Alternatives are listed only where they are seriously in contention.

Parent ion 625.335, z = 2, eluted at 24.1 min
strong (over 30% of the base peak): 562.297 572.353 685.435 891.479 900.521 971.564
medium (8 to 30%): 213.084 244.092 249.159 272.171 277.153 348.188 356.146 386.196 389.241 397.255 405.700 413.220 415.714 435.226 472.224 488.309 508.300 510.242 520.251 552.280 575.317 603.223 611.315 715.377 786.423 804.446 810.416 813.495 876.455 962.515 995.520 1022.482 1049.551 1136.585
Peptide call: LSSASTSQVLEK - 0.99
Mods: none
Chemical formula: C52H92N14O21
Calculated mass: 1248.6561 Da
Backbone bonds with an ion: 7 of 11
Precursor neutral mass: 1248.655 Da
Order not fixed by the main ion series: T6-Q8, L10-K12
Annotated peaks: y3 (389.24) | y4 (488.31) | y7 (804.45) | y8 (891.48) | y9 (962.52) | y10 (1049.55) | y11 (1136.59)

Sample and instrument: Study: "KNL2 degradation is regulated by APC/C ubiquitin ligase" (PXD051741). Sampled organism(s): Arabidopsis thaliana. Conditions of this sample: extract: IgG bead affinity purification, in-gel tryptic digest. The sample was digested using trypsin. Data were collected on maXis.